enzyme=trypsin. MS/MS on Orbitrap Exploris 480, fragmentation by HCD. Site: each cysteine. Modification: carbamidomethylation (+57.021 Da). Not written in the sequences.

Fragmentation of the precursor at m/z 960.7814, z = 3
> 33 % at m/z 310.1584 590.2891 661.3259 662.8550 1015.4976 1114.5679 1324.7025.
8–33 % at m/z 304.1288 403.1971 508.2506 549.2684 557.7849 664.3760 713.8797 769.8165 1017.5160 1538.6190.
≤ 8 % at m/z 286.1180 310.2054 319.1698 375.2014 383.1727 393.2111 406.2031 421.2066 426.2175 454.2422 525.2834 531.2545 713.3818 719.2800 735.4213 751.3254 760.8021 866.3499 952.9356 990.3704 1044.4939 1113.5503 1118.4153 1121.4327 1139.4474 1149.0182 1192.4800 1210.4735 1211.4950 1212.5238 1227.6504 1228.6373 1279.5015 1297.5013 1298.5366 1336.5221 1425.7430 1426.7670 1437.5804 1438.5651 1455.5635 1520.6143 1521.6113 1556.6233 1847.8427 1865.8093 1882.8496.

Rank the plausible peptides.
FSSVQSDDGSEASGTTPIVK(+226.08)APSSSGR (confidence 0.90)

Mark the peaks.
b3-H2O = 304.1288, y3 = 319.1698, a4 = 393.2111, b4-H2O = 403.1971, y4 = 406.2031, b4 = 421.2066, internal K(+226.08)A = 426.2175, y8²⁺ = 508.2506, internal VK(+226.08)A = 525.2834, b5-H2O = 531.2545, b5 = 549.2684, y9²⁺ = 557.7849, y6 = 590.2891, y7 = 661.3259, y11²⁺ = 662.8550, y12²⁺ = 713.3818, y12²⁺ M+1 = 713.8797, internal PIVK(+226.08)A = 735.4213, b7 = 751.3254, b8 = 866.3499, y8 = 1015.4976, y9 = 1114.5679, b11-H2O = 1121.4327, b11 = 1139.4474, b12-H2O = 1192.4800, b12 = 1210.4735, y10 = 1227.6504, b13-H2O = 1279.5015, b13 = 1297.5013, y11 = 1324.7025, b14-H2O = 1336.5221, y12 = 1425.7430, b15-H2O = 1437.5804, b15-NH3 = 1438.5651, b15 = 1455.5635, b16-H2O = 1538.6190, b16 = 1556.6233, b19-H2O = 1847.8427, b19 = 1865.8093